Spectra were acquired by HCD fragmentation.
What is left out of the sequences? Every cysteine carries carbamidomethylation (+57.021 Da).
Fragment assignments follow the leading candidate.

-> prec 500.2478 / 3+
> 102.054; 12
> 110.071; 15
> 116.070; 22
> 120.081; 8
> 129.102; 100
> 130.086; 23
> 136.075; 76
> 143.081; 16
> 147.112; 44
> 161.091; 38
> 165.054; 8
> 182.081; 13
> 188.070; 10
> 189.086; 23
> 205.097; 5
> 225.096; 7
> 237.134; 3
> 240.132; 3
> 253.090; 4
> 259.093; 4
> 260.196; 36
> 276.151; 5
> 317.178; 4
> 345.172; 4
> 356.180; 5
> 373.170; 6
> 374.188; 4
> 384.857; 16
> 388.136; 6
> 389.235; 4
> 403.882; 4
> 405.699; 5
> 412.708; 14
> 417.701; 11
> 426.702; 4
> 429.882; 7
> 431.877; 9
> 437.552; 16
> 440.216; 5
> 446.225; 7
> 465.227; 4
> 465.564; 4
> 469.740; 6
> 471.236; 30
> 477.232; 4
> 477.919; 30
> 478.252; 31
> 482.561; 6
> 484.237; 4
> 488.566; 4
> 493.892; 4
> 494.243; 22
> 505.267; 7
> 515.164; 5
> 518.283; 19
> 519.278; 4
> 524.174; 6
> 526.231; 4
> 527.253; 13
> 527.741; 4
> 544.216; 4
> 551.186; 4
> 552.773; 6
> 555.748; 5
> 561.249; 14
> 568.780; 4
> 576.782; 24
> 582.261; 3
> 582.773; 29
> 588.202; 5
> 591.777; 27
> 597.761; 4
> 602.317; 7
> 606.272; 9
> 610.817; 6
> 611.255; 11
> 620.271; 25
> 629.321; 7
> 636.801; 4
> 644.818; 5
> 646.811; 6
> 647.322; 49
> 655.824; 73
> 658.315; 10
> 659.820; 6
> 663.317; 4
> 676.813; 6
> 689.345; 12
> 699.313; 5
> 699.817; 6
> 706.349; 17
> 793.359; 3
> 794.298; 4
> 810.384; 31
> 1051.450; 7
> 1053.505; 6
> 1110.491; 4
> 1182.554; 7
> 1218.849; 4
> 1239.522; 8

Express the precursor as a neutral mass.
Evaluating 3 × (m/z − 1.00728) gives 1497.722 Da.

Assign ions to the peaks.
E immonium 102.05
y1-H2O 129.10
y1-NH3 130.09
Y immonium 136.08
y1 147.11
a2 161.09
b2 189.09
int(EE) 259.09
y2 260.20
b3 317.18
b6 2+ 345.17
int(KED) 373.17
int(EEE) 388.14
y3 389.24
y6 2+ 405.70
b7-H2O 2+ 417.70
b7 2+ 426.70
y10 3+ 437.55
b4 446.23
y7 2+ 469.74
y11 3+ 471.24
prec-H2O 3+ 494.24
y4 518.28
y8 2+ 527.25
b5-NH3 544.22
b9 2+ 555.75
b5 561.25
y9-H2O 2+ 582.77
y9 2+ 591.78
b10 2+ 620.27
y10-H2O 2+ 646.81
y5 647.32
y10 2+ 655.82
b11 2+ 676.81
b6 689.35
y11 2+ 706.35
y6-NH3 793.36
y6 810.38
y8 1053.51
b9 1110.49
y9 1182.55
b10 1239.52

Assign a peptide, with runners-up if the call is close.
STKEDKYEEEIK (confidence 99%)